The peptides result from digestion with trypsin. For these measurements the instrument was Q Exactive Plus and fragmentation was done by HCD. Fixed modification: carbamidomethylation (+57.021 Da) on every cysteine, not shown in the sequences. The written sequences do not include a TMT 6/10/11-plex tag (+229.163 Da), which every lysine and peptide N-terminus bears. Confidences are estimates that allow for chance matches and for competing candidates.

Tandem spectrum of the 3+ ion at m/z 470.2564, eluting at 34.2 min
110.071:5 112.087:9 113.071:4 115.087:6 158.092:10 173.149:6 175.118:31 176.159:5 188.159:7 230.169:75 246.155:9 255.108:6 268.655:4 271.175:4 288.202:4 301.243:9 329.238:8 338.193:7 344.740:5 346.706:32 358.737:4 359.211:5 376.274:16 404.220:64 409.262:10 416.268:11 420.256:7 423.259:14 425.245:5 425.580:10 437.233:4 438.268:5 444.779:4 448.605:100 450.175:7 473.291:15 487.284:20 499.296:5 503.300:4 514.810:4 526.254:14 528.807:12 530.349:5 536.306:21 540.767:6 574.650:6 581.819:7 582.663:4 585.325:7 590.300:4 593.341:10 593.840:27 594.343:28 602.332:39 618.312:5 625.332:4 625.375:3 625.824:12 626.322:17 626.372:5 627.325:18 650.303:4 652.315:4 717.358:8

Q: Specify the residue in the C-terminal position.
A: Lysine, K.

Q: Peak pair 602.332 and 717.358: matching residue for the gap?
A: Gap of 115.026 observed, consistent with residue mass 115.027 for aspartate (D).

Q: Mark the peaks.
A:
imm R-NH3 112.087
cleaved tag 230.169
y2++ 268.655
a1 301.243
b1 329.238
y3-NH3++ 338.193
y3++ 346.706
y1 376.274
y4++ 404.220
b2 416.268
b6++ 437.233
y2 536.306
y7++ 540.767
b4 602.332
b5 717.358

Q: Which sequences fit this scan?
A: VSADDRCK (prob. 0.99)

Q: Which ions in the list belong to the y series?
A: y1, y2, y3, y4 and y7.

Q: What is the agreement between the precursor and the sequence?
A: The error is -5.1 ppm, given a calculated m/z of 470.2588.